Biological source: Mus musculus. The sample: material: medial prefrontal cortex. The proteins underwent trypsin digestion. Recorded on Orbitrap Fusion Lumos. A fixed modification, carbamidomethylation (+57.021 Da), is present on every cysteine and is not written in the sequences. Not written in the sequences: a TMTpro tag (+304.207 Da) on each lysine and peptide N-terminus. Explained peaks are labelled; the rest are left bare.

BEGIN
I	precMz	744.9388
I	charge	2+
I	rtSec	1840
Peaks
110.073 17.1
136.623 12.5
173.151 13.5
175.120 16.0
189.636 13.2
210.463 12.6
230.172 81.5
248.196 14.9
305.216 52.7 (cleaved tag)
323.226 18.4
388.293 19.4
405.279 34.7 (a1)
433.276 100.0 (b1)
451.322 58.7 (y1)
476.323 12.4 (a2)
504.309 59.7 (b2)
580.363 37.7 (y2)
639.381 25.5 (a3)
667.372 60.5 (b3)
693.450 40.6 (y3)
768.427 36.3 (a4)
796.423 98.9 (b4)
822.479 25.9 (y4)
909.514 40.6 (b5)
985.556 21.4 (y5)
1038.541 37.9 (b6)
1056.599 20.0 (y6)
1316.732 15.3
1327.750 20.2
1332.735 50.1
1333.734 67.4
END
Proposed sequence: QAYEIEK, 0.90
Mods: only the fixed ones; Chemical formula: C55[13C]14H111N11[15N]4O20; Precursor error: +10.0 ppm; Matched intensity: 67%; Bonds covered: 6 of 6; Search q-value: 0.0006; Taxon: Mus musculus; Precursor neutral mass: 1487.863 Da; Residues the ladder does not order: none